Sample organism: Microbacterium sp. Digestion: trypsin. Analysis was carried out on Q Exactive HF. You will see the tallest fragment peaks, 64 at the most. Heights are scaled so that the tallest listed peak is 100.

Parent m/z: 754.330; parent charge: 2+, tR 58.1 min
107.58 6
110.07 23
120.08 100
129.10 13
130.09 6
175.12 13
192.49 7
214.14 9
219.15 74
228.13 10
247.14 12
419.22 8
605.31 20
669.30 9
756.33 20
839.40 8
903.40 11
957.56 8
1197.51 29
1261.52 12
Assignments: y1 +R at 175.12; y5 at 669.30; y6 +S at 756.33; y7 +F at 903.40; y11 at 1261.52; b2 +FV at 247.14; y5-CH4SO at 605.31; y7-CH4SO at 839.40; y11-CH4SO at 1197.51; a2 at 219.15; immonium F at 120.08
Peptide: FVGDDAFSPYSM[+15.9949]R
Confidence: 90%
Elemental formula: C67H94N16O22S
Theoretical neutral mass: 1506.6449 Da
Intensity explained: 77%